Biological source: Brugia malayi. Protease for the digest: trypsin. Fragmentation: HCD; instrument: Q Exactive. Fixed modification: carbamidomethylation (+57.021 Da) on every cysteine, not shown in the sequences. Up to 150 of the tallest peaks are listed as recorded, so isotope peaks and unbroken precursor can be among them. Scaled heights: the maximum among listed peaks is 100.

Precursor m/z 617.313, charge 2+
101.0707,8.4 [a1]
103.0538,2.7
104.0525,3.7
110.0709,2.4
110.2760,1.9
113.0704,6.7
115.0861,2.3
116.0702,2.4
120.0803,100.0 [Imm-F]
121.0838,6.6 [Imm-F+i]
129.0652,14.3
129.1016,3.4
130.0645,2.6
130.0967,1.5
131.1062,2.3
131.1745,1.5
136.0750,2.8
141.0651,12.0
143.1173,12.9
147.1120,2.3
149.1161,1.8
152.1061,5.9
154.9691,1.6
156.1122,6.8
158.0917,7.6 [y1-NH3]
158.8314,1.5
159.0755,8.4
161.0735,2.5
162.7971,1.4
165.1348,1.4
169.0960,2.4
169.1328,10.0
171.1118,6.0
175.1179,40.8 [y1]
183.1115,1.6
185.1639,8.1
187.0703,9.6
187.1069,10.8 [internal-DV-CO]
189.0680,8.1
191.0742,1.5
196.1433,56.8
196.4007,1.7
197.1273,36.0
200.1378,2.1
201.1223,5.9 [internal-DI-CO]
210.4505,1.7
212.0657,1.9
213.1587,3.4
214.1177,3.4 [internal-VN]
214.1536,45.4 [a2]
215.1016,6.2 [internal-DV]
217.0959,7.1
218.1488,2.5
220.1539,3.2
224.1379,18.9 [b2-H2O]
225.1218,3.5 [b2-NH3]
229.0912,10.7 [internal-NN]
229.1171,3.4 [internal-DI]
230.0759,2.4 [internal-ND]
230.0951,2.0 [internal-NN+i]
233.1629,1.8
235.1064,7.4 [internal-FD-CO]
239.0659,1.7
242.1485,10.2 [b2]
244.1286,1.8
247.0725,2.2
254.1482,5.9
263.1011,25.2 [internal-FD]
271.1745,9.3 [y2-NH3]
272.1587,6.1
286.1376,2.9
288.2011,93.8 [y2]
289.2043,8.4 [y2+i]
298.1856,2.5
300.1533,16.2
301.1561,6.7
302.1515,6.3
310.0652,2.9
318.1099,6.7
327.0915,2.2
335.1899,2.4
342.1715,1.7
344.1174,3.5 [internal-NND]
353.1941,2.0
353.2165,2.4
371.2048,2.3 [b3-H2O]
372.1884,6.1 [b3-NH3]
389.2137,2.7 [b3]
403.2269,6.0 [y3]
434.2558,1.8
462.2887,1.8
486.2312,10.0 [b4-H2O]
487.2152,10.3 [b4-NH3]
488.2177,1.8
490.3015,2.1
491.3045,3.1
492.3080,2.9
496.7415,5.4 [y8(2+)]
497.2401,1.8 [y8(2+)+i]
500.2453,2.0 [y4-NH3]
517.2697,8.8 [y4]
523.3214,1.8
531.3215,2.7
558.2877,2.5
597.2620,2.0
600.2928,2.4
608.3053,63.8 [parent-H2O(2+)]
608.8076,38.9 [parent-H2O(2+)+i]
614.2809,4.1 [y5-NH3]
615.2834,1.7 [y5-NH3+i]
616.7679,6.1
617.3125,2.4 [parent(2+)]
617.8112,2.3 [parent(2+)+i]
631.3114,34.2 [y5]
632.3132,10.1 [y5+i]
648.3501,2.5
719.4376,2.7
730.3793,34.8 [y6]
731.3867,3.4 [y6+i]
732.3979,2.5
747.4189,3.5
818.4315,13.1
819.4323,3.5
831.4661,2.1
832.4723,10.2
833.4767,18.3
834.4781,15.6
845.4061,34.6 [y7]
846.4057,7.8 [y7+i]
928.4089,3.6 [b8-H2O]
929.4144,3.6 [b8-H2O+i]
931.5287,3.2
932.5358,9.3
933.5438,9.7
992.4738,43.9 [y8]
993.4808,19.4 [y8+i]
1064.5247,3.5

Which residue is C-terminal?
Arginine, i.e. R.

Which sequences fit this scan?
QLFDVNNDIR
How sure: very high
Likely interfering peptide: AVMDAVVDVTSK, 2+, precursor 617.82. Ions: y1 147.1120, b2 171.1118, b3 302.1515, y3 335.1899, y4 434.2558, b5 488.2177, y6 648.3501, y7 747.4189, y10 1064.5247